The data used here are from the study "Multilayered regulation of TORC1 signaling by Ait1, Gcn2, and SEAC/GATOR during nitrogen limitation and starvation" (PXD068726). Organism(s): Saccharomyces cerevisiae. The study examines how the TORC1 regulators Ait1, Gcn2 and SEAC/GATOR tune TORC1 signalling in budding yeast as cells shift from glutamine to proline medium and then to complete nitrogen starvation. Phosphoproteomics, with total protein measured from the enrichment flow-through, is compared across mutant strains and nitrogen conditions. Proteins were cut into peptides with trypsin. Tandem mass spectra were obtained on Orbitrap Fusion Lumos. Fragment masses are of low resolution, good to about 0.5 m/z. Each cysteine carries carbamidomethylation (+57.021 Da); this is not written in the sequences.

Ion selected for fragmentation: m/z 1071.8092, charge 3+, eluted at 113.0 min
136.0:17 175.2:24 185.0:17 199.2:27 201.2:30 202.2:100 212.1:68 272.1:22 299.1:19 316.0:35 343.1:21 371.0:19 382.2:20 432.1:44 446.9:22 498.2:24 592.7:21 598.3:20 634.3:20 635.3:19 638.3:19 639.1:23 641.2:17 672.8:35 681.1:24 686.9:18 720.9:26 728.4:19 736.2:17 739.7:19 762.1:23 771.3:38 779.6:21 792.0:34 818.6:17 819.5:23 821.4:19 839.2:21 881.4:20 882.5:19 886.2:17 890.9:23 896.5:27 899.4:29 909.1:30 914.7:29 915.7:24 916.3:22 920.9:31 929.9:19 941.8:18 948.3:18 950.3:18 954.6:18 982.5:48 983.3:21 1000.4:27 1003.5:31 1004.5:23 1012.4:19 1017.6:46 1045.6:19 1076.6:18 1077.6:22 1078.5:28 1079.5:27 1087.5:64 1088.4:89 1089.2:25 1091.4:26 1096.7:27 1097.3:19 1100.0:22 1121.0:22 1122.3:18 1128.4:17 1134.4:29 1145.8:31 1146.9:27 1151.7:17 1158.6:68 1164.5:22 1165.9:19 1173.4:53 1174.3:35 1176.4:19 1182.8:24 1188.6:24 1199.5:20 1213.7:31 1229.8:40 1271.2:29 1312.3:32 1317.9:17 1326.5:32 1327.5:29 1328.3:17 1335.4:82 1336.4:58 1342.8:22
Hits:
1) NSNMPNIGNPSSINMSDFGRPPNNSS[+79.9663]QTR	0.40
2) NSNMPNIGNPSSINMSDFGRPPNNS[+79.9663]SQTR	0.35
3) NSNMPNIGNPSSINMSDFGRPPNNSSQT[+79.9663]R	0.20
Too few site-determining ions to place the modification firmly.
Protein match: Styryl dye vacuolar localization protein 3 (SVL3, Q03088) | Protein positions: 631-659
Labelled peaks, taking the likeliest candidate:
m/z 175.2: y1
m/z 185.0: b2-NH3
m/z 202.2: b2
m/z 299.1: b3-NH3
m/z 316.0: b3
m/z 446.9: b4
m/z 641.2: b6-NH3 or y5-NH3
m/z 720.9: b14++ or y12++
m/z 771.3: b7
m/z 886.2: y7
m/z 982.5: y9-H3PO4
m/z 1088.4: y19++
m/z 1164.5: b22++
m/z 1326.5: b13
m/z 1327.5: b13 isotope
m/z 1335.4: y24++ or y25-H3PO4++